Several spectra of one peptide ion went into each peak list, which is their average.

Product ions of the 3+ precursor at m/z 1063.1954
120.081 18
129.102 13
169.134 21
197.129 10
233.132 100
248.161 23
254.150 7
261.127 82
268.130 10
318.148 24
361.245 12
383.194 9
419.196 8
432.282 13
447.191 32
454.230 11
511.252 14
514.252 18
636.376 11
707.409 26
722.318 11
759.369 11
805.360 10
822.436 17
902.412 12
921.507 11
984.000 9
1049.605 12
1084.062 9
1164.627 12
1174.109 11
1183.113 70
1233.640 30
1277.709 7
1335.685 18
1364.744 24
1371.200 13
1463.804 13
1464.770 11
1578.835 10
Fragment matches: y2 = 248.161; y3 = 361.245; y4 = 432.282; y6 = 636.376; y7 = 707.409; y8 = 822.436; y9 = 921.507; y10 = 1049.605; y11 = 1164.627; y12 = 1277.709; y13 = 1364.744; y14 = 1463.804; y15 = 1578.835; y19^2 = 984.000; y21^2 = 1084.062; y23^2 = 1183.113; y24^2 = 1233.640; y26^2 = 1335.685; y27^2 = 1371.200; b2 = 261.127; b3 = 318.148; b4 = 447.191; b7 = 722.318; y1-H2O = 129.102; y23-H2O^2 = 1174.109; b2-CH4SO = 197.129; b3-CH4SO = 254.150; b4-CH4SO = 383.194; b5-CH4SO = 454.230; b6-CH4SO = 511.252; b8-CH4SO = 759.369; b8-H2O = 805.360; b9-H2O = 902.412; a2 = 233.132; a4 = 419.196; int PTSID = 514.252; immonium F = 120.081
Peptide call: M(ox)LGEAGFTPTSIDTTADVSLDKVDAGFAITK
Est. probability: 0.99
Runners-up: nothing close
Cleavages seen: 21 of 30 | Protein match: Peroxiredoxin OsmC (osmC, P0C0L2) | Position in protein: 67-97 | Stretches of unproven order: M1-L2, G6-F7, P9-T10, S11-I12, D13-A16, G26-F27, T30-K31

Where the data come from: The sample originates from Escherichia coli. Peptide fragmentation: HCD.